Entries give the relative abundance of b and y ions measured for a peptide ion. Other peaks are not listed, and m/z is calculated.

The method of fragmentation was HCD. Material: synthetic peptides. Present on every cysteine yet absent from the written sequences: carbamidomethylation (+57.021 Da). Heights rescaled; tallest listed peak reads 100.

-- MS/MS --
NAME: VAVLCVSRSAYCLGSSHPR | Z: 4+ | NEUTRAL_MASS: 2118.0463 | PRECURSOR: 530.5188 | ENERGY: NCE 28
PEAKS
137.082; 1 "y(3)³⁺",
171.113; 82 "b(2)",
175.119; 6 "y(1)",
205.119; 1 "y(3)²⁺",
248.635; 1 "y(4)²⁺",
270.181; 19 "b(3)",
272.172; 23 "y(2)",
292.151; 6 "y(5)²⁺",
320.662; 15 "y(6)²⁺",
377.204; 9 "y(7)²⁺",
383.265; 2 "b(4)",
409.231; 8 "y(3)",
457.219; 9 "y(8)²⁺",
486.768; 2 "b(9)²⁺",
493.237; 1 "y(13)³⁺",
496.263; 14 "y(4)",
526.260; 12 "y(14)³⁺",
538.751; 6 "y(9)²⁺",
543.296; 2 "b(5)",
579.603; 58 "y(15)³⁺",
583.295; 29 "y(5)",
617.298; 85 "y(16)³⁺",
640.316; 100 "y(6)",
650.321; 49 "y(17)³⁺",
674.000; 30 "y(18)³⁺",
695.836; 3 "y(12)²⁺",
739.352; 36 "y(13)²⁺",
753.400; 36 "y(7)",
788.886; 45 "y(14)²⁺",
868.901; 100 "y(15)²⁺",
913.431; 17 "y(8)",
925.443; 35 "y(16)²⁺",
1043.567; 3 "b(10)",
1076.494; 2 "y(9)"

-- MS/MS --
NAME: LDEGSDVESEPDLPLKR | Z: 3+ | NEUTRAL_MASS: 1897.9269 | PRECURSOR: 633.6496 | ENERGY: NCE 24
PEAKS
175.119; 2 "y(1)",
229.118; 49 "b(2)",
257.179; 1 "y(4)²⁺",
313.721; 6 "y(5)²⁺",
358.161; 9 "b(3)",
415.182; 2 "b(4)",
416.298; 1 "y(3)",
419.761; 20 "y(7)²⁺",
484.282; 2 "y(8)²⁺",
502.214; 2 "b(5)",
513.351; 8 "y(4)",
527.798; 10 "y(9)²⁺",
592.320; 19 "y(10)²⁺",
617.241; 4 "b(6)",
626.435; 7 "y(5)",
641.854; 14 "y(11)²⁺",
699.367; 19 "y(12)²⁺",
716.310; 3 "b(7)",
741.462; 2 "y(6)",
742.883; 17 "y(13)²⁺",
771.394; 62 "y(14)²⁺",
835.915; 100 "y(15)²⁺",
838.515; 23 "y(7)",
845.352; 2 "b(8)",
893.429; 73 "y(16)²⁺",
932.384; 1 "b(9)",
967.557; 2 "y(8)",
1054.589; 5 "y(9)",
1061.427; 2 "b(10)",
1158.480; 1 "b(11)",
1183.632; 3 "y(10)",
1273.507; 1 "b(12)"

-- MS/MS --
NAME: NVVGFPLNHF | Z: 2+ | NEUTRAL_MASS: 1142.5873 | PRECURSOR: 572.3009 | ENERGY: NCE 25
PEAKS
166.086; 20 "y(1)",
214.119; 61 "b(2)",
303.145; 5 "y(2)",
313.187; 22 "b(3)",
370.208; 8 "b(4)",
387.700; 3 "y(6)²⁺",
417.188; 4 "y(3)",
465.745; 7 "y(8)²⁺",
517.277; 6 "b(5)",
627.325; 53 "y(5)",
774.393; 14 "y(6)",
831.415; 81 "y(7)",
930.483; 100 "y(8)"

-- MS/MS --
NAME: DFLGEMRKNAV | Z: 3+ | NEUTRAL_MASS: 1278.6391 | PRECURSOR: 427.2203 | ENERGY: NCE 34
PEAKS
118.086; 17 "y(1)",
189.123; 9 "y(2)",
263.103; 23 "b(2)",
359.705; 14 "y(6)²⁺",
376.187; 1 "b(3)",
424.226; 5 "y(7)²⁺",
431.261; 2 "y(4)",
452.737; 100 "y(8)²⁺",
509.279; 88 "y(9)²⁺",
582.813; 1 "y(10)²⁺",
718.403; 11 "y(6)",
847.445; 5 "y(7)",
904.467; 18 "y(8)"

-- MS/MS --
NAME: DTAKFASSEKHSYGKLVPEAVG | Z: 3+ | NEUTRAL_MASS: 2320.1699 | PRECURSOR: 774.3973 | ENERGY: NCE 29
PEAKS
175.108; 31 "y(2)",
217.082; 15 "b(2)",
246.145; 6 "y(3)",
416.214; 13 "b(4)",
472.240; 94 "y(5)",
563.282; 25 "b(5)",
571.309; 9 "y(6)",
601.794; 13 "b(11)²⁺",
628.835; 13 "y(12)²⁺",
634.320; 14 "b(6)",
645.310; 16 "b(12)²⁺",
726.841; 9 "b(13)²⁺",
819.400; 14 "b(15)²⁺",
875.942; 32 "b(16)²⁺",
879.955; 8 "y(17)²⁺",
925.476; 100 "b(17)²⁺",
953.489; 21 "y(18)²⁺",
1038.523; 7 "b(19)²⁺",
1065.521; 20 "b(10)",
1074.042; 30 "b(20)²⁺",
1119.604; 9 "y(11)"

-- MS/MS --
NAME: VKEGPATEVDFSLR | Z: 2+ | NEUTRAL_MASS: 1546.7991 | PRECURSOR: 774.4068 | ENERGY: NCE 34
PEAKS
175.119; 26 "y(1)",
228.171; 40 "b(2)",
288.203; 5 "y(2)",
357.213; 41 "b(3)",
375.235; 10 "y(3)",
414.235; 7 "b(4)",
483.748; 1 "y(8)²⁺",
522.303; 77 "y(4)",
567.793; 9 "y(10)²⁺",
582.325; 2 "b(6)",
587.293; 3 "b(11)²⁺",
596.304; 3 "y(11)²⁺",
637.330; 19 "y(5)",
660.825; 1 "y(12)²⁺",
683.372; 1 "b(7)",
724.873; 50 "y(13)²⁺",
736.399; 30 "y(6)",
812.415; 2 "b(8)",
865.441; 31 "y(7)",
911.483; 1 "b(9)",
966.489; 38 "y(8)",
1026.510; 4 "b(10)",
1037.526; 18 "y(9)",
1134.579; 60 "y(10)",
1173.579; 6 "b(11)",
1191.600; 100 "y(11)",
1320.643; 91 "y(12)",
1448.738; 2 "y(13)"

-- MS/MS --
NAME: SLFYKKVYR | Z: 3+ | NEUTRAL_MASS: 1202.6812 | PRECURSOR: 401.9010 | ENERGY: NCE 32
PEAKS
175.119; 15 "y(1)",
201.123; 14 "b(2)",
283.176; 2 "y(4)²⁺",
338.182; 19 "y(2)",
347.224; 31 "y(5)²⁺",
428.756; 40 "y(6)²⁺",
437.251; 46 "y(3)",
502.290; 68 "y(7)²⁺",
558.832; 7 "y(8)²⁺",
565.346; 100 "y(4)",
693.441; 92 "y(5)",
856.504; 24 "y(6)",
1003.572; 2 "y(7)"

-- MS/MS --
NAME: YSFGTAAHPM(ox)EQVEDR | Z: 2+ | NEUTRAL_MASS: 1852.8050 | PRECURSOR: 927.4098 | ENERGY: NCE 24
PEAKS
175.119; 24 "y(1)",
290.146; 19 "y(2)",
578.756; 13 "y(9)²⁺",
646.315; 8 "y(5)",
649.793; 12 "y(11)²⁺",
698.314; 10 "b(7)",
728.828; 17 "y(13)²⁺",
802.362; 29 "y(14)²⁺",
835.373; 83 "b(8)",
845.878; 9 "y(15)²⁺",
1019.446; 100 "y(8)",
1156.505; 35 "y(9)",
1208.504; 9 "b(11)",
1227.542; 13 "y(10)",
1679.701; 8 "b(15)"

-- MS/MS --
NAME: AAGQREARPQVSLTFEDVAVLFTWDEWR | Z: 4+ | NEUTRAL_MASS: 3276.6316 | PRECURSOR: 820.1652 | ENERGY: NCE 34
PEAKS
175.119; 20 "y(1)",
361.198; 12 "y(2)",
490.241; 11 "y(3)",
581.304; 3 "b(16)³⁺",
605.268; 10 "y(4)",
619.646; 3 "b(17)³⁺",
626.331; 2 "b(12)²⁺",
682.873; 6 "b(13)²⁺",
733.397; 25 "b(14)²⁺",
791.347; 17 "y(5)",
806.931; 17 "b(15)²⁺",
871.453; 11 "b(16)²⁺",
892.395; 22 "y(6)",
928.966; 100 "b(17)²⁺",
937.496; 11 "b(9)",
978.500; 12 "b(18)²⁺",
1014.019; 40 "b(19)²⁺",
1039.463; 36 "y(7)",
1063.553; 11 "b(20)²⁺",
1120.095; 7 "b(21)²⁺",
1152.547; 15 "y(8)",
1251.616; 7 "y(9)",
1322.653; 5 "y(10)"

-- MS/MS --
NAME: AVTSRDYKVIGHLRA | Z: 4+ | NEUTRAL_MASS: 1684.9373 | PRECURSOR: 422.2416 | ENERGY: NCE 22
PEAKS
171.113; 8 "b(2)",
248.653; 1 "y(4)²⁺",
333.706; 2 "y(6)²⁺",
352.882; 23 "y(9)³⁺",
359.240; 2 "y(3)",
383.240; 3 "y(7)²⁺",
443.242; 2 "b(12)³⁺",
443.258; 2 "y(11)³⁺",
447.288; 1 "y(8)²⁺",
472.269; 4 "y(12)³⁺",
496.299; 1 "y(4)",
505.951; 100 "y(13)³⁺",
510.777; 1 "b(9)²⁺",
528.819; 3 "y(9)²⁺",
532.970; 1 "b(14)³⁺",
538.974; 13 "y(14)³⁺",
553.320; 3 "y(5)",
595.830; 1 "b(11)²⁺",
630.321; 8 "b(6)",
666.405; 2 "y(6)"

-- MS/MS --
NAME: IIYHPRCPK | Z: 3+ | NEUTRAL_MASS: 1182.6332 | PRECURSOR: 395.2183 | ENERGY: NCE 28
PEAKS
147.113; 2 "y(1)",
227.175; 4 "b(2)",
244.166; 3 "y(2)",
329.179; 4 "y(5)²⁺",
390.239; 1 "b(3)",
397.708; 34 "y(6)²⁺",
404.196; 2 "y(3)",
479.240; 61 "y(7)²⁺",
535.782; 58 "y(8)²⁺",
560.297; 2 "y(4)",
657.350; 100 "y(5)",
794.409; 9 "y(6)",
957.472; 2 "y(7)"